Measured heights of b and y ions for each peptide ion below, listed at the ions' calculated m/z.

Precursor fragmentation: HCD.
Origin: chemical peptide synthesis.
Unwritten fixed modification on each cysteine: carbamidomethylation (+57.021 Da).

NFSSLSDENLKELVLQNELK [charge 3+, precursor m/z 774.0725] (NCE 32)
147.113 (I=20.0) "y(1)"
260.197 (I=20.0) "y(2)"
262.119 (I=72.0) "b(2)"
349.151 (I=15.0) "b(3)"
503.282 (I=21.0) "y(4)"
631.341 (I=28.0) "y(5)"
744.425 (I=55.0) "y(6)"
842.959 (I=13.0) "y(14) 2+"
843.493 (I=31.0) "y(7)"
886.475 (I=52.0) "y(15) 2+"
943.017 (I=26.0) "y(16) 2+"
956.578 (I=17.0) "y(8)"
986.534 (I=30.0) "y(17) 2+"
1030.050 (I=100.0) "y(18) 2+"
1085.620 (I=28.0) "y(9)"
1213.715 (I=24.0) "y(10)"

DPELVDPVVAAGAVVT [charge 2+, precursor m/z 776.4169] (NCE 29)
120.066 (I=2.9) "y(1)"
213.087 (I=11.8) "b(2)"
219.134 (I=44.1) "y(2)"
318.202 (I=5.9) "y(3)"
342.130 (I=52.9) "b(3)"
455.214 (I=55.9) "b(4)"
517.298 (I=2.9) "y(6)"
554.282 (I=100.0) "b(5)"
588.335 (I=5.9) "y(7)"
669.309 (I=29.4) "b(6)"
766.362 (I=2.9) "b(7)"
865.430 (I=35.3) "b(8)"
964.499 (I=50.0) "b(9)"
1035.536 (I=29.4) "b(10)"
1106.573 (I=14.7) "b(11)"
1163.594 (I=23.5) "b(12)"
1234.631 (I=47.1) "b(13)"
1333.700 (I=11.8) "b(14)"

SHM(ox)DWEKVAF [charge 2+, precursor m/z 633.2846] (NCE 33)
166.086 (I=33.0) "y(1)"
225.098 (I=100.0) "b(2)"
237.123 (I=24.0) "y(2)"
336.192 (I=3.0) "y(3)"
372.134 (I=11.0) "b(3)"
464.287 (I=9.0) "y(4)"
465.692 (I=4.0) "b(7) 2+"
487.161 (I=18.0) "b(4)"
515.227 (I=23.0) "b(8) 2+"
550.745 (I=17.0) "b(9) 2+"
589.769 (I=6.0) "y(9) 2+"
593.329 (I=3.0) "y(5)"
673.240 (I=22.0) "b(5)"
802.282 (I=56.0) "b(6)"
894.436 (I=4.0) "y(7)"
930.377 (I=15.0) "b(7)"
1029.446 (I=2.0) "b(8)"
1041.471 (I=6.0) "y(8)"

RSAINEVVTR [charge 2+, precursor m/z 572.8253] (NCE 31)
175.119 (I=100.0) "y(1)"
276.167 (I=9.0) "y(2)"
336.177 (I=7.0) "b(6) 2+"
375.235 (I=6.0) "y(3)"
385.711 (I=10.0) "b(7) 2+"
428.262 (I=6.0) "b(4)"
435.246 (I=6.0) "b(8) 2+"
474.303 (I=35.0) "y(4)"
485.769 (I=6.0) "b(9) 2+"
542.305 (I=13.0) "b(5)"
603.346 (I=9.0) "y(5)"
671.347 (I=52.0) "b(6)"
717.389 (I=9.0) "y(6)"
770.416 (I=32.0) "b(7)"
869.484 (I=33.0) "b(8)"
901.510 (I=19.0) "y(8)"
970.532 (I=29.0) "b(9)"
988.542 (I=50.0) "y(9)"

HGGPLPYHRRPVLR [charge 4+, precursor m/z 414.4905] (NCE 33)
175.119 (I=11.0) "y(1)"
195.088 (I=11.0) "b(2)"
242.666 (I=1.0) "y(4) 2+"
252.109 (I=11.0) "b(3)"
311.867 (I=2.0) "y(7) 3+"
320.716 (I=2.0) "y(5) 2+"
349.162 (I=6.0) "b(4)"
391.213 (I=2.0) "b(10) 3+"
398.572 (I=8.0) "y(9) 3+"
462.246 (I=11.0) "b(5)"
467.296 (I=2.0) "y(7) 2+"
468.618 (I=11.0) "y(11) 3+"
484.324 (I=11.0) "y(4)"
487.625 (I=20.0) "y(12) 3+"
506.632 (I=100.0) "y(13) 3+"
548.828 (I=2.0) "y(8) 2+"
597.354 (I=17.0) "y(9) 2+"
653.896 (I=2.0) "y(10) 2+"

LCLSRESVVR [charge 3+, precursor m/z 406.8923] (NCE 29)
175.119 (I=12.0) "y(1)"
274.122 (I=5.0) "b(2)"
416.735 (I=13.0) "y(7) 2+"
460.288 (I=3.0) "y(4)"
473.277 (I=68.0) "y(8) 2+"
553.293 (I=100.0) "y(9) 2+"
589.330 (I=3.0) "y(5)"